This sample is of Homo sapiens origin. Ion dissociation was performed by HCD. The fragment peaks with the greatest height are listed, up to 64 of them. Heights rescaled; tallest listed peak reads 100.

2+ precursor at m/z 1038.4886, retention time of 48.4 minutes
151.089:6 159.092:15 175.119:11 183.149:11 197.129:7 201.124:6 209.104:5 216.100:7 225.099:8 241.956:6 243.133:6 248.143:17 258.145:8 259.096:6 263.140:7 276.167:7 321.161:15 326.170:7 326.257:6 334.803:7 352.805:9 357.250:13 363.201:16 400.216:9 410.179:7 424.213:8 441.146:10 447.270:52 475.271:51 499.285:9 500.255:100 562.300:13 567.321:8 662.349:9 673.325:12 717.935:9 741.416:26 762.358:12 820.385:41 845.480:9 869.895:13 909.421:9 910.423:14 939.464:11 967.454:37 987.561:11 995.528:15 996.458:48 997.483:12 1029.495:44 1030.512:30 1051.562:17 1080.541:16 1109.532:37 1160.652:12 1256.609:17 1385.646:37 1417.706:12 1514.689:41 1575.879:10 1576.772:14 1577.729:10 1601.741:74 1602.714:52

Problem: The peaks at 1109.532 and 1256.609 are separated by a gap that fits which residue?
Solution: The distance between the peaks is 147.077, which fits the residue mass of phenylalanine (F), 147.068.

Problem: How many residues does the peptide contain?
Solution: The peptide is 17 residues long.

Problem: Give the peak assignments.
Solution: 175.119 -> y1 +R; 276.167 -> y2 +T; 363.201 -> y3 +S; 500.255 -> y4 +H; 762.358 -> y6 +FD; 909.421 -> y7 +F; 996.458 -> y8 +S; 1109.532 -> y9 +L; 1256.609 -> y10 +F; 1385.646 -> y11 +E; 1514.689 -> y12 +E; 1601.741 -> y13 +S; 869.895 -> y14²⁺ +H; 475.271 -> b4; 562.300 -> b5 +S; 820.385 -> b7 +EE; 967.454 -> b8 +F; 1080.541 -> b9 +L; 673.325 -> b6-H2O; 197.129 -> a2; 447.270 -> a4; 939.464 -> a8; 1029.495 -> prec-H2O²⁺; 201.124 -> internal-LS; 225.099 -> internal-HS

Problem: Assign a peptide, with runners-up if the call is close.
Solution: (-17.03)-QILHSEEFLSFFDHSTR
P(correct): 90%
Competing matches: -

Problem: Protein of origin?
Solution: Cytoplasmic dynein 1 intermediate chain 2 (DYNC1I2, Q13409), residues 215 to 231.